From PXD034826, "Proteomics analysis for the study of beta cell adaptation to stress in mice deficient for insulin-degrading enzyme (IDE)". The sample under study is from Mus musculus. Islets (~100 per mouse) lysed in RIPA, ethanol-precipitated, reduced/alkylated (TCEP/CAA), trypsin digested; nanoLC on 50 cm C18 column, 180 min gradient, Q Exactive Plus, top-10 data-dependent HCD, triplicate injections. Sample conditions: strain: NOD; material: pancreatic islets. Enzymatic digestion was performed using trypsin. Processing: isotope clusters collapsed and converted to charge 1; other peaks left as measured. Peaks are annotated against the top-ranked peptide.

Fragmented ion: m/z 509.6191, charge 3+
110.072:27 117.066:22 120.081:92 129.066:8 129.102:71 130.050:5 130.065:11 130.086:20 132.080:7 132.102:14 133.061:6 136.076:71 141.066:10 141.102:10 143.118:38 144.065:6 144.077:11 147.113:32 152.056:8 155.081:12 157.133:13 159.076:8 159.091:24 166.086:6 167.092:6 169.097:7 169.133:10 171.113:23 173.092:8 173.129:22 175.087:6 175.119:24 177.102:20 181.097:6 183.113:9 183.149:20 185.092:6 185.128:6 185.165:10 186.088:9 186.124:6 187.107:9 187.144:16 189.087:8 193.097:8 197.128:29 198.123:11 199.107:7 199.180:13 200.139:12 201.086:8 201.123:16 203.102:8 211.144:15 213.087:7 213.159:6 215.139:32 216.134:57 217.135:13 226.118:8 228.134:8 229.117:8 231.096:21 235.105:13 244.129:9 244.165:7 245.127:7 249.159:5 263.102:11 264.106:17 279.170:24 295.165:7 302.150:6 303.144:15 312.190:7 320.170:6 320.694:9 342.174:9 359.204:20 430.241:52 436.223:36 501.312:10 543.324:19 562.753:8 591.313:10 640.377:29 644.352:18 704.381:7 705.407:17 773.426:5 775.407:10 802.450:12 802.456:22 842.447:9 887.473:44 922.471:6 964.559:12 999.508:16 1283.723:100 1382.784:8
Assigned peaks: 117.066 (a1); 136.076 (Y immonium); 175.119 (y1); 216.134 (a2); 217.135 (a2+i); 226.118 (b2-H2O); 244.129 (b2); 245.127 (y2-NH3); 320.694 (y6²⁺); 342.174 (y3-NH3); 359.204 (y3); 430.241 (y4); 543.324 (y5); 640.377 (y6); 773.426 (b6); 887.473 (b7); 964.559 (y9); 1283.723 (y11); 1382.784 (y12)
Interpretation: (cam)-SVYRPLNPLAPSR
Confidence: highly likely
Theoretical neutral mass: 1525.8365 Da | Error: -0.7 ppm | Matched intensity: 31% | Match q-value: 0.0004 | Taxon: Mus musculus | Precursor neutral mass: 1525.835 Da